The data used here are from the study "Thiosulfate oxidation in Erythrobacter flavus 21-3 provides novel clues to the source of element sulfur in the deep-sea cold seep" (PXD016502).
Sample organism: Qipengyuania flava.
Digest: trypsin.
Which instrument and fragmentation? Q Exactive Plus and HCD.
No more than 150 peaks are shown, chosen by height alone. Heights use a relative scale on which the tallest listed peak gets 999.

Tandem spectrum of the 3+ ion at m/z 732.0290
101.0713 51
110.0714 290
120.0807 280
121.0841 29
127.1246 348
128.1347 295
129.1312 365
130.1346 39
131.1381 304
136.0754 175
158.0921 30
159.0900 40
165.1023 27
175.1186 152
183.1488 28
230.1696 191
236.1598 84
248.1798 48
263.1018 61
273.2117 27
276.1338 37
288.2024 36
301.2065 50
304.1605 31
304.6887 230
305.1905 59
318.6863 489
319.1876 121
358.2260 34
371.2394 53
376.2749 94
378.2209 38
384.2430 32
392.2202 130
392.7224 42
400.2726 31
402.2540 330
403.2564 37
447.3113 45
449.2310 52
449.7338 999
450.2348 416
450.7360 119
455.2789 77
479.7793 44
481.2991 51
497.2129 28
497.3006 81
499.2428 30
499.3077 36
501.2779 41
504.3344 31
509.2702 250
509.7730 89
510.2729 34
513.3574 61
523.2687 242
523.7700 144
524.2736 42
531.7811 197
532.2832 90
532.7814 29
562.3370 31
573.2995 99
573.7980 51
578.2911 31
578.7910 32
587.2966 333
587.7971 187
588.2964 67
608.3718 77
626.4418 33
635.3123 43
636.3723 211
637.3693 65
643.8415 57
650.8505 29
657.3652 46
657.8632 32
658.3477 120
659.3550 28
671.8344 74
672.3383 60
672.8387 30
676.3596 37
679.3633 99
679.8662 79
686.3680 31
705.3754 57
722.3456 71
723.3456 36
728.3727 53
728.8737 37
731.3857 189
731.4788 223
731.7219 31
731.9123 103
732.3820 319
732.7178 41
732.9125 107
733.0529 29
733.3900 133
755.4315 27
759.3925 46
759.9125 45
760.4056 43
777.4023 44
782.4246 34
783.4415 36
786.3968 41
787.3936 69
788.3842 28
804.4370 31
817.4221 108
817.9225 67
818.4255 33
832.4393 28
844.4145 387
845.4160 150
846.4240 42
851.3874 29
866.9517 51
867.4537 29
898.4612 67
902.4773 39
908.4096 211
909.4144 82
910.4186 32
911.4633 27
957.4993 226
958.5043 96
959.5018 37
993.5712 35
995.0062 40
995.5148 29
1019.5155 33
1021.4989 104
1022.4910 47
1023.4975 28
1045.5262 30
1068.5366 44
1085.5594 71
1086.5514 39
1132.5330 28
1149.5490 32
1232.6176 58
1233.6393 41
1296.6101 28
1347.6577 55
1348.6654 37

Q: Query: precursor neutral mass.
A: Mass (neutral) 2193.065 Da, computed as (m/z − 1.00728) × 3.

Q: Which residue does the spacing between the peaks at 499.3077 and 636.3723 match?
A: Difference 137.0646, in line with histidine (H) (residue mass 137.0589).

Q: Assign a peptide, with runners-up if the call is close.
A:
1. [TMT6plex]-ATPHFDFQLGESAEM[Oxidation]IR - 0.99

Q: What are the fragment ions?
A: 175.1186 -> y1, 288.2024 -> y2, 635.3123 -> y5, 722.3456 -> y6, 851.3874 -> y7, 908.4096 -> y8, 1021.4989 -> y9, 1149.5490 -> y10, 1296.6101 -> y11, 301.2065 -> b1, 402.2540 -> b2, 499.3077 -> b3, 636.3723 -> b4, 318.6863 -> b4++, 783.4415 -> b5, 392.2202 -> b5++, 898.4612 -> b6, 449.7338 -> b6++, 1045.5262 -> b7, 523.2687 -> b7++, 587.2966 -> b8++, 643.8415 -> b9++, 158.0921 -> y1-NH3, 371.2394 -> y3-CH4SO, 658.3477 -> y6-CH4SO, 787.3936 -> y7-CH4SO, 844.4145 -> y8-CH4SO, 957.4993 -> y9-CH4SO, 1085.5594 -> y10-CH4SO, 1132.5330 -> y10-NH3, 1232.6176 -> y11-CH4SO, 1347.6577 -> y12-CH4SO, 384.2430 -> b2-H2O, 481.2991 -> b3-H2O, 578.2911 -> b8-H2O++, 578.7910 -> b8-NH3++, 273.2117 -> a1, 608.3718 -> a4, 263.1018 -> internal FD, 276.1338 -> internal FQ, 497.2129 -> internal PHFD, 101.0713 -> Imm-Q, 110.0714 -> Imm-H, 120.0807 -> Imm-F, 230.1696 -> tag ion, 127.1246 -> tag reporter, 128.1347 -> tag reporter, 129.1312 -> tag reporter, 130.1346 -> tag reporter, 131.1381 -> tag reporter, 121.0841 -> Imm-F 13C, 319.1876 -> b4++ 13C, 392.7224 -> b5++ 13C, 403.2564 -> b2 13C, 450.2348 -> b6++ 13C, 450.7360 -> b6++ 13C2, 523.7700 -> b7++ 13C, 524.2736 -> b7++ 13C2, 587.7971 -> b8++ 13C, 588.2964 -> b8++ 13C2, 659.3550 -> y6-CH4SO 13C, 723.3456 -> y6 13C, 845.4160 -> y8-CH4SO 13C, 846.4240 -> y8-CH4SO 13C2, 909.4144 -> y8 13C, 910.4186 -> y8 13C2, 958.5043 -> y9-CH4SO 13C, 959.5018 -> y9-CH4SO 13C2, 1348.6654 -> y12-CH4SO 13C

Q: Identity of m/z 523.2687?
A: The identity of the m/z 523.2687 peak is b7++: the first 7 residues (ATPHFDF), charge 2+.